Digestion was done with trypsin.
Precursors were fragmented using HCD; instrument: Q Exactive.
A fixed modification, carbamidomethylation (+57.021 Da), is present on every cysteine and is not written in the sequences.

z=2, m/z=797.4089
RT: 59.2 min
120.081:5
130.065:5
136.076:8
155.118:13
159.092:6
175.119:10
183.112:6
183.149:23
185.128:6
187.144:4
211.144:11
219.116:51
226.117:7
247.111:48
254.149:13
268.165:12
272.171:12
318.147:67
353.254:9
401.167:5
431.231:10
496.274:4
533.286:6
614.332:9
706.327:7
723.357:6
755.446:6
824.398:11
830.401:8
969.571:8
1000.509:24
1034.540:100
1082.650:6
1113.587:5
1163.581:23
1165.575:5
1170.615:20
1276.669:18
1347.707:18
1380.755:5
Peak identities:
ion	m/z
y8	1034.540
b3	318.147
a2	219.116
b2	247.111
PI-CO internal	183.149
y9	1163.581
y10	1276.669
y11	1347.707
b3-CH4SO	254.149
y2	272.171
PI internal	211.144
y6	824.398
b4	431.231
y1	175.119
y5-NH3	706.327
AL internal	185.128
y4	533.286
b2-CH4SO	183.112
immonium W	159.092
y5	723.357
immonium F	120.081
b5-CH4SO	496.274
Peptide call: M(ox)VALEPITW(kyn)FNPR
Est. probability: 90%
Lower-ranked matches: nothing close
Formula: C73H112N18O20S
Precursor error: +0.7 ppm
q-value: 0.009
Observed mass: 1592.803 Da
Order not fixed by the main ion series: M1-V2, P6-I7, F10-N11